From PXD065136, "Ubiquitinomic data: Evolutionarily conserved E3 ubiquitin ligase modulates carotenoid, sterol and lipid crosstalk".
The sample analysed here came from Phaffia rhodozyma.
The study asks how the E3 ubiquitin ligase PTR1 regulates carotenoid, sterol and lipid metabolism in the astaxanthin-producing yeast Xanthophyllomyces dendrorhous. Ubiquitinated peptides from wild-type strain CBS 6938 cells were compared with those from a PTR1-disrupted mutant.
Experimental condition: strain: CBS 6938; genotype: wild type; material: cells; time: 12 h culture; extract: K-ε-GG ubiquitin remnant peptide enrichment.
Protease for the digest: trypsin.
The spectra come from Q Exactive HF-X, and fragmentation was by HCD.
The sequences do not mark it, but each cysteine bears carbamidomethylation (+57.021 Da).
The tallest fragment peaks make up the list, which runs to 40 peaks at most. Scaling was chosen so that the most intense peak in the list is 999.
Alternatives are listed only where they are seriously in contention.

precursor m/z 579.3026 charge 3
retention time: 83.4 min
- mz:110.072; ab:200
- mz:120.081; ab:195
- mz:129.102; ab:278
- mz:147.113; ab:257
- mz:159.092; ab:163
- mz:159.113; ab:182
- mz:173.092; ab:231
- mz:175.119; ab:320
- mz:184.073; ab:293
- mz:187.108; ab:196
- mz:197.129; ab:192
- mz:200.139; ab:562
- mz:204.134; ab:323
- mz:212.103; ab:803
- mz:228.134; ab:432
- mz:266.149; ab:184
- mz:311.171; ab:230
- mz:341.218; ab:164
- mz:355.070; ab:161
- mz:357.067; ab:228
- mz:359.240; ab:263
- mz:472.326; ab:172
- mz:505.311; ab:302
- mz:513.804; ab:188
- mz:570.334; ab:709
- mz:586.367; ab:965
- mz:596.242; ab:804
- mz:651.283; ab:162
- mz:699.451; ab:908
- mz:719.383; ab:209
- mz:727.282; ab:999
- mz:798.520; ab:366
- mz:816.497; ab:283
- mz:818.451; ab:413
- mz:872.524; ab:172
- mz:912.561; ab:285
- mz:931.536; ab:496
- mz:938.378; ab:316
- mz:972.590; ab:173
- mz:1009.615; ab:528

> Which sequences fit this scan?
HGQDSAMPNVLNIAIR
Confidence: secure, 99%

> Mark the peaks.
y1 at 175.12, y3 at 359.24, y4 at 472.33, y5 at 586.37, y6 at 699.45, y7 at 798.52, y8 at 912.56, y9 at 1009.62, y9^2 at 505.31, b6 at 596.24, b7 at 727.28, b9 at 938.38, internal LN-CO at 200.14, internal PN at 212.10, internal LN at 228.13, internal PNV at 311.17, internal LNI at 341.22, H immonium at 110.07

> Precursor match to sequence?
A theoretical m/z of 579.3018 puts the error at +1.4 ppm.

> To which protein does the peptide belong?
Acetyl CoA carboxylase (A0A0F7SL53), residues 1191 to 1206.